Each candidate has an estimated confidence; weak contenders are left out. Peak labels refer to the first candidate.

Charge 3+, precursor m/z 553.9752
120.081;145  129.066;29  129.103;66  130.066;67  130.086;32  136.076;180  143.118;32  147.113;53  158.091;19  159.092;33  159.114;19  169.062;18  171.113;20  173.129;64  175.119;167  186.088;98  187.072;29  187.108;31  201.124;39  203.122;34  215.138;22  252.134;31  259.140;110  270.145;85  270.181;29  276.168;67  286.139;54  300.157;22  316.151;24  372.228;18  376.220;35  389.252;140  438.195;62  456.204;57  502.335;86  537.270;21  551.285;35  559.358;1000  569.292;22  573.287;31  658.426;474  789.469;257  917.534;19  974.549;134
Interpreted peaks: internal LG-CO (143.12), y1-NH3 (158.09), a2 (159.11), internal LG (171.11), internal TV-CO (173.13), y1 (175.12), internal GQ (186.09), internal DA (187.07), b2 (187.11), internal TV (201.12), internal IT (215.14), y2-NH3 (259.14), b3-H2O (270.15), internal VGL (270.18), y2 (276.17), internal VDA (286.14), internal DAL (300.16), internal TVD (316.15), y3-NH3 (372.23), y3 (389.25), y4 (502.34), y5 (559.36), b6 (573.29), y6 (658.43), y7 (789.47), y8 (917.53), y9 (974.55)
Peptide candidates:
1) VSTVDALGQMVGLITR	0.99
PTMs: none
Theoretical neutral mass: 1658.9025 Da
Neutral mass: 1658.904 Da
Residues whose order the peaks leave open: V1-S2, T3-A6

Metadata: organism=Arabidopsis thaliana. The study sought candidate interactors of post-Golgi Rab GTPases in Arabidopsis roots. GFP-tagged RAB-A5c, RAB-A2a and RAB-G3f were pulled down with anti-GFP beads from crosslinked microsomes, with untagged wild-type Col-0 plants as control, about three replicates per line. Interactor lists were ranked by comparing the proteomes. Sample conditions: strain: Col-0; material: roots; treatment: naphthyl acetic acid; dose: 5 µM; time: 3 days after treatment (17 days growth); medium: 0.3x Murashige and Skoog, 1% sucrose, liquid; extract: anti-GFP co-immunoprecipitation of crosslinked microsomes. For digestion, trypsin was used. The instrument used was Q Exactive.